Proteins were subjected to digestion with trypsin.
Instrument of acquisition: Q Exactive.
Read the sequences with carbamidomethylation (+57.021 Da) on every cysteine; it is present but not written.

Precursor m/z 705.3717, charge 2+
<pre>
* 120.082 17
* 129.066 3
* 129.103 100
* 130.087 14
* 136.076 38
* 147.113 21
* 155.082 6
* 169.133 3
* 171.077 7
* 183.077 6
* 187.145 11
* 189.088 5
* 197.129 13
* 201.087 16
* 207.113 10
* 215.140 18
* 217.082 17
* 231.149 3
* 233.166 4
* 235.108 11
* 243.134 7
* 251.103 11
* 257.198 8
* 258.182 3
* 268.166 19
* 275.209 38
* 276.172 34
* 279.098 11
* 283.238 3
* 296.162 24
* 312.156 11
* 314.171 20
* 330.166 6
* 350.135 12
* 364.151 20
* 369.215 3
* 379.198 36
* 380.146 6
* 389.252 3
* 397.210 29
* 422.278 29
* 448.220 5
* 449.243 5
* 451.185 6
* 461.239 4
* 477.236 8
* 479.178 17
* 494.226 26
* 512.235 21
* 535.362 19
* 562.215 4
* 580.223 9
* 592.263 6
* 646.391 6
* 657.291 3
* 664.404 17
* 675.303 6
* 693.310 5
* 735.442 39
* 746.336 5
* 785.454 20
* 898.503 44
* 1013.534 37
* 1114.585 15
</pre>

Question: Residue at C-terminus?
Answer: K, that is, lysine.

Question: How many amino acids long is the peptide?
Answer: Peptide length = 12 residues.

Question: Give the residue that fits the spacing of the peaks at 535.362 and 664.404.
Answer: Gap: 129.042 | Match: glutamate (E) | Residue mass: 129.043

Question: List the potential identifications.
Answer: [Gln->pyro-Glu]-QALTDYAELFKK
How sure: 0.99

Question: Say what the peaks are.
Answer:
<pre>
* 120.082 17 F immonium
* 129.066 3 unassigned
* 129.103 100 y1-18
* 130.087 14 y1-17
* 136.076 38 Y immonium
* 147.113 21 y1
* 155.082 6 a2
* 169.133 3 unassigned
* 171.077 7 unassigned
* 183.077 6 b2
* 187.145 11 internal LT-28
* 189.088 5 internal TD-28
* 197.129 13 internal LT-18
* 201.087 16 internal AE
* 207.113 10 internal YA-28
* 215.140 18 internal LT
* 217.082 17 internal TD
* 231.149 3 unassigned
* 233.166 4 unassigned
* 235.108 11 internal YA
* 243.134 7 internal EL
* 251.103 11 internal DY-28
* 257.198 8 y2-18
* 258.182 3 y2-17
* 268.166 19 a3
* 275.209 38 y2
* 276.172 34 internal FK
* 279.098 11 internal DY
* 283.238 3 unassigned
* 296.162 24 b3
* 312.156 11 internal LTD-18
* 314.171 20 internal AEL
* 330.166 6 internal LTD
* 350.135 12 internal DYA
* 364.151 20 internal YAE
* 369.215 3 a4
* 379.198 36 b4-18
* 380.146 6 internal TDY
* 389.252 3 unassigned
* 397.210 29 b4
* 422.278 29 y3
* 448.220 5 unassigned
* 449.243 5 unassigned
* 451.185 6 internal TDYA
* 461.239 4 internal AELF
* 477.236 8 internal YAEL
* 479.178 17 internal DYAE
* 494.226 26 b5-18
* 512.235 21 b5
* 535.362 19 y4
* 562.215 4 unassigned
* 580.223 9 unassigned
* 592.263 6 unassigned
* 646.391 6 y5-18
* 657.291 3 b6-18
* 664.404 17 y5
* 675.303 6 b6
* 693.310 5 unassigned
* 735.442 39 y6
* 746.336 5 b7
* 785.454 20 unassigned
* 898.503 44 y7
* 1013.534 37 y8
* 1114.585 15 y9
</pre>

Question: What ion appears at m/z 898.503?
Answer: The ion at m/z 898.503 is y7, corresponding to the last 7 residues (YAELFKK), charge 1+.

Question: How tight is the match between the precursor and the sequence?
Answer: Error +3.6 ppm vs. calculated m/z 705.3692.

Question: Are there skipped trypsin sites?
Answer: Yes, 1; the enzyme did not cut after K11.